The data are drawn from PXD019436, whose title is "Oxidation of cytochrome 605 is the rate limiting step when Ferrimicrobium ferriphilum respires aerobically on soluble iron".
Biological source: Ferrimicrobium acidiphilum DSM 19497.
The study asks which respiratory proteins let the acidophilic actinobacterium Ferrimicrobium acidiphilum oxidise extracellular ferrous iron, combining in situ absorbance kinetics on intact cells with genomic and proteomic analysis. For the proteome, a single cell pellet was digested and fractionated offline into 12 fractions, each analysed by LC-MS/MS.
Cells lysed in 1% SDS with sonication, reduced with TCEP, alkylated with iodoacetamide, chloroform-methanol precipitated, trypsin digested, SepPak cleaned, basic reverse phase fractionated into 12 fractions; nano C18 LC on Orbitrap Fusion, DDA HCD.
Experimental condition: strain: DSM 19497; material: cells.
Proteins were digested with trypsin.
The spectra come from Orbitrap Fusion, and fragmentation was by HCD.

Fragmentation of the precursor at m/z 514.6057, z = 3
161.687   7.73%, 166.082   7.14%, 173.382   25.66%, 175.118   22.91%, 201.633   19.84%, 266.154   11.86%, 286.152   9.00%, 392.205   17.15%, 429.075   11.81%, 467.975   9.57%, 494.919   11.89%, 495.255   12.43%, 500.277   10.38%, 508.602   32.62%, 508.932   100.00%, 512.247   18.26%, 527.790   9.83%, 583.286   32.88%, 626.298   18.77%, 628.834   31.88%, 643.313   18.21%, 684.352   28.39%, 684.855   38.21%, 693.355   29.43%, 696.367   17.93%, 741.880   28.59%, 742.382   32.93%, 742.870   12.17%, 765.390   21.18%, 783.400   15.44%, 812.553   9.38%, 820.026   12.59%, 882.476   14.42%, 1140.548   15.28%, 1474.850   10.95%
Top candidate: REPEALSVEEARR (confidence 0.99)
Molecular formula: C63H108N22O23
Mass error: -0.3 ppm
Bond coverage: 10 of 12
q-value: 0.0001
Measured neutral mass: 1540.795 Da
What each peak is: 175.12 [y(1)], 201.63 [y(3)²⁺], 266.15 [y(4)²⁺], 286.15 [b(2)], 392.21 [b(7)²⁺], 508.60 [prec-H2O³⁺], 508.93 [prec-NH3³⁺], 512.25 [b(4)], 583.29 [b(5)], 628.83 [y(11)²⁺], 643.31 [y(5)-NH3], 684.35 [b(12)²⁺], 684.86 [b(12)²⁺ isotope], 693.36 [y(12)²⁺], 696.37 [b(6)], 742.38 [y(6)-NH3], 765.39 [b(7)-H2O], 783.40 [b(7)], 882.48 [b(8)], 1140.55 [b(10)]